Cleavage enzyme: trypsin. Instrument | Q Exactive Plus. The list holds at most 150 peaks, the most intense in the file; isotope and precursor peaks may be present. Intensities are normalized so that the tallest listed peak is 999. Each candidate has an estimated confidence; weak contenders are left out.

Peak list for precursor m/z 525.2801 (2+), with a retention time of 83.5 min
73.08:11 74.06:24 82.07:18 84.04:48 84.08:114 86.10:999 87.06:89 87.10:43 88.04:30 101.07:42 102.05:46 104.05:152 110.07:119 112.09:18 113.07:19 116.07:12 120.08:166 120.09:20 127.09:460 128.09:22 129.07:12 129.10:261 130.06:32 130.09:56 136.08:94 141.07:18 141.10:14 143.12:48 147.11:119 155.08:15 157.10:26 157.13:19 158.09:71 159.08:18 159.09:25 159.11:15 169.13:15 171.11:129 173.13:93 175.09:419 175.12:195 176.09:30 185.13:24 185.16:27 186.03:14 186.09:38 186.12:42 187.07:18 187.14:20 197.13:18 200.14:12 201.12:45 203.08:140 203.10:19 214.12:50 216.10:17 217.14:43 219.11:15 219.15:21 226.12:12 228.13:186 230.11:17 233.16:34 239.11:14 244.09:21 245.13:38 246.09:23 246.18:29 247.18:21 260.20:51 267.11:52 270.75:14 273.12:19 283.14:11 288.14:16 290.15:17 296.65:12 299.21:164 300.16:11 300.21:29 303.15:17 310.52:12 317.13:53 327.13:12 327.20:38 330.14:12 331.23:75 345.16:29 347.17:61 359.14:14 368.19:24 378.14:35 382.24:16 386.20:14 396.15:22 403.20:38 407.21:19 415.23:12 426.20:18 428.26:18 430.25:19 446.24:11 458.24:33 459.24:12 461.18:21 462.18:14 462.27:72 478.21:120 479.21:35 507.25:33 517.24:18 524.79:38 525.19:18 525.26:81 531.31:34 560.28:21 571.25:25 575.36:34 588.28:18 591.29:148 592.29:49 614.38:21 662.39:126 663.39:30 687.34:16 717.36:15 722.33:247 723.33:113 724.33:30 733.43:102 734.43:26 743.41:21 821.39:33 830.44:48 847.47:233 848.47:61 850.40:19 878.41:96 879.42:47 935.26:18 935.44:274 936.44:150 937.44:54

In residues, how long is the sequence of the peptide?
Number of residues: 10.

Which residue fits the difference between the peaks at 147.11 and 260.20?
The step is 113.09; leucine or isoleucine (L/I) has residue mass 113.08 and matches it.

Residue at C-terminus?
That is lysine (K).

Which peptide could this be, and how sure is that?
AMNASLMALK
Probability: 99%

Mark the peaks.
imm L/I: 86.10
a2+: 175.09
y1-H2O+: 129.10
y8+: 847.47
imm M: 104.05
b2+: 203.08
y6+: 662.39
y1+: 147.11
imm K-NH3: 84.08
y7+: 733.43
imm N: 87.06
y3+: 331.23
y4+: 462.27
y8+ M+1: 848.47
y1-NH3+: 130.09
b3+: 317.13
y2+: 260.20
y8-NH3+: 830.44
imm L/I M+1: 87.10
int. ASLM: 403.20
y5+: 575.36
y6+ M+1: 663.39
a2+ M+1: 176.09
y7+ M+1: 734.43
b6-NH3+: 571.25
int. NAS: 273.12
b6+: 588.28
int. NASL: 386.20
y8-H2O++: 415.23
Probable co-eluting peptide: IGGVMIMGDR (2+, m/z 524.77): b2+ 171.11, y1+ 175.12, b3+ 228.13, b4+ 327.20, y3+ 347.17, b5+ 458.24, y4+ 478.21, y5+ 591.29, y6+ 722.33, y8+ 878.41, y9+ 935.44